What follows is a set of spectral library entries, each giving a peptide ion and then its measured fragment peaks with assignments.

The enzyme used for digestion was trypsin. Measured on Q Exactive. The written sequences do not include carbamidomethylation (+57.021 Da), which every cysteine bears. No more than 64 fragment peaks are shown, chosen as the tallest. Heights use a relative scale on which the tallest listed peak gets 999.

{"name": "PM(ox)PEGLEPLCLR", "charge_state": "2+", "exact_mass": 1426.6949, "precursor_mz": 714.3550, "mass": [1363.703, 1266.657, 1183.614, 1165.607, 1086.562, 1073.592, 1068.553, 1058.587, 1002.559, 957.519, 945.535, 900.500, 846.467, 831.460, 787.413, 777.395, 759.439, 732.388, 697.363, 658.370, 644.411, 641.340, 597.339, 581.390, 526.250, 485.235, 474.270, 428.216, 397.209, 381.215, 370.208, 361.220, 357.176, 334.156, 299.173, 288.204, 284.124, 257.124, 245.095, 244.166, 234.145, 230.150, 229.120, 228.134, 227.102, 217.100, 211.108, 210.149, 202.083, 201.124, 199.107, 187.144, 186.087, 181.097, 176.038, 175.119, 158.093, 153.102, 147.113, 136.076, 133.043, 129.102, 120.081, 115.063], "abundance": [90, 49, 999, 73, 72, 71, 22, 20, 112, 270, 31, 25, 109, 76, 96, 22, 18, 132, 74, 290, 41, 33, 31, 42, 40, 32, 21, 28, 21, 23, 44, 34, 51, 19, 22, 19, 39, 151, 471, 22, 19, 32, 37, 98, 56, 55, 71, 32, 18, 20, 41, 17, 109, 195, 31, 90, 19, 263, 24, 36, 30, 68, 89, 45], "label": ["", "y11-CH4SO+", "y10+", "y10-H2O+", "y9+", "", "y9-H2O+", "", "", "y8+", "", "y7+", "", "", "y6+", "", "", "", "", "y5+", "", "y5-NH3+", "", "", "int(PEGLE)", "", "", "", "int(PEGL)", "", "", "", "", "", "", "y2+", "int(PEG)", "", "b2+", "", "", "", "", "", "int(PE)", "a2+", "", "", "", "", "int(PE-CO)", "", "", "b2-CH4SO+", "", "y1+", "y1-NH3+", "", "", "", "immonium C(cam)", "", "", ""]}
Probability: 98%

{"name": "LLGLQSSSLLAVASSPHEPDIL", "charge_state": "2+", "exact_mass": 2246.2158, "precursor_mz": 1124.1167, "mass": [1833.928, 1722.895, 1634.844, 1548.834, 1348.715, 1327.703, 1307.672, 1235.630, 1178.537, 1165.598, 1108.636, 1065.521, 1025.546, 994.485, 907.450, 892.454, 871.245, 847.441, 820.419, 786.435, 779.370, 768.425, 751.383, 751.312, 714.387, 710.397, 708.330, 697.393, 688.370, 654.342, 609.261, 591.252, 586.330, 583.346, 569.402, 559.305, 551.319, 538.228, 525.340, 470.261, 457.265, 452.251, 412.255, 397.283, 369.285, 364.161, 359.266, 357.178, 341.218, 339.166, 332.126, 299.173, 284.197, 242.149, 235.119, 229.154, 227.175, 215.138, 213.087, 211.145, 199.180, 185.165, 183.149, 175.119], "abundance": [142, 445, 135, 134, 245, 182, 999, 701, 128, 167, 166, 763, 160, 247, 283, 260, 119, 174, 842, 139, 281, 238, 124, 121, 185, 161, 236, 143, 184, 117, 518, 121, 369, 159, 293, 118, 292, 161, 153, 219, 204, 407, 210, 128, 222, 425, 141, 117, 150, 381, 161, 166, 598, 184, 386, 324, 260, 124, 147, 190, 175, 180, 126, 170], "label": ["y18-NH3+", "y17+", "", "y15+", "y13+", "", "", "y12+", "", "", "", "y10+", "", "y9+", "y8+", "", "", "", "y7+", "b8+", "", "b8-H2O+", "", "", "", "", "", "", "", "", "", "", "", "", "", "", "", "", "b5+", "", "y4+", "", "int(LGLQ)", "b4+", "a4+", "int(PHE)", "", "", "", "", "", "int(GLQ)", "b3+", "int(AVA)", "", "", "b2+", "", "", "", "a2+", "", "", ""]}
Probability: 99%

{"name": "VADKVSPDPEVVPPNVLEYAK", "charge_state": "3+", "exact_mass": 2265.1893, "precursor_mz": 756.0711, "mass": [1236.648, 1228.699, 1218.630, 1137.579, 1129.627, 1119.568, 1109.582, 1066.547, 1038.511, 1030.557, 1020.500, 1012.545, 1010.516, 967.471, 959.443, 939.440, 933.505, 909.468, 902.464, 884.451, 868.405, 856.456, 838.467, 836.452, 830.400, 812.415, 794.401, 785.422, 743.367, 739.409, 724.350, 722.408, 716.361, 650.351, 642.308, 625.284, 623.340, 600.335, 553.300, 538.250, 526.215, 521.309, 513.304, 510.256, 505.386, 501.267, 495.293, 493.314, 439.182, 425.239, 425.168, 414.235, 408.224, 381.211, 380.227, 326.170, 315.203, 311.172, 309.156, 244.129, 227.103, 218.150, 199.108, 171.113], "abundance": [47, 22, 14, 142, 76, 15, 20, 11, 379, 999, 23, 36, 41, 20, 16, 28, 193, 40, 31, 53, 41, 16, 11, 42, 26, 232, 20, 20, 11, 11, 13, 19, 13, 81, 14, 18, 35, 74, 11, 12, 12, 43, 54, 28, 11, 14, 22, 14, 16, 10, 17, 29, 48, 20, 27, 46, 28, 19, 19, 18, 86, 13, 21, 25], "label": ["b12+", "y11+", "b12-H2O+", "b11+", "y10+", "b11-H2O+", "a11+", "", "b10+", "y9+", "b10-H2O+", "y9-H2O+", "a10+", "", "", "", "y8+", "b9+", "", "", "", "", "", "y7+", "", "b8+", "b8-H2O+", "", "", "", "", "y6+", "int(PNVLEY)", "int(PPNVLE)", "", "", "y5+", "b6+", "int(PNVLE)", "int(PDPEV)", "", "int(PPNVL)", "b5+", "y4+", "", "", "b5-H2O+", "", "int(PDPE)", "int(PEVV)", "", "b4+", "int(VPPN)", "y3+", "", "int(PEV)", "int(KVS)", "int(PNV)", "int(PPN)", "int(DK)", "int(PE)", "y2+", "b4-NH3++", "b2+"]}
Probability: 99%